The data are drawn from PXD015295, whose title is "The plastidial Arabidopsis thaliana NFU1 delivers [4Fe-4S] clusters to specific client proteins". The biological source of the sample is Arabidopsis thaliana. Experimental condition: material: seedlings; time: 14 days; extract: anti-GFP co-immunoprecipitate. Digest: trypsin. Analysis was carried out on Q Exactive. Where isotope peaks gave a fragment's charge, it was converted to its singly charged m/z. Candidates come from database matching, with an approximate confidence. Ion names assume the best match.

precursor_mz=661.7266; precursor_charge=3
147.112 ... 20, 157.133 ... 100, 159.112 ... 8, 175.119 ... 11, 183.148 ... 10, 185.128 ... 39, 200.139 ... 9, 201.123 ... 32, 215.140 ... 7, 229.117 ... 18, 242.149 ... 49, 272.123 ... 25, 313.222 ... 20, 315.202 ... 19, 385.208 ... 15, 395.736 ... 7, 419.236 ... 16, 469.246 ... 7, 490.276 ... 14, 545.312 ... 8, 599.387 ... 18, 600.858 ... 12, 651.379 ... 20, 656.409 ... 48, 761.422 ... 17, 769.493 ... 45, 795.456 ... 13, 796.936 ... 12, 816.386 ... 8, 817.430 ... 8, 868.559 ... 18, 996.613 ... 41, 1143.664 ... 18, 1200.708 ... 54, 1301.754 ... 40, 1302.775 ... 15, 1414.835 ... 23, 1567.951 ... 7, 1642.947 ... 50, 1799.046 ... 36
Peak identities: 147.11 -> y1, 599.39 -> y5, 656.41 -> y6, 769.49 -> y7, 868.56 -> y8, 996.61 -> y10, 1200.71 -> y12, 600.86 -> y12²⁺, 1301.75 -> y13, 651.38 -> y13²⁺, 1414.84 -> y14, 1642.95 -> y16, 1799.05 -> y18, 185.13 -> b2, 242.15 -> b3, 157.13 -> a2, 201.12 -> DI-CO internal, 215.14 -> LT internal, 229.12 -> DI internal, 272.12 -> GVD internal, 385.21 -> LGVD internal
Candidates:
1. ALGVDILTGFGAVLGPQKVK | 0.99
Molecular formula: C92H155N23O25; Calculated monoisotopic mass: 1982.1564 Da; Precursor mass error: +0.8 ppm; Intensity explained: 76%; Bond coverage: 12 of 19; Order not fixed by the main ion series: A1-L2, D5-I6, G9-F10, G11-A12, P16-V19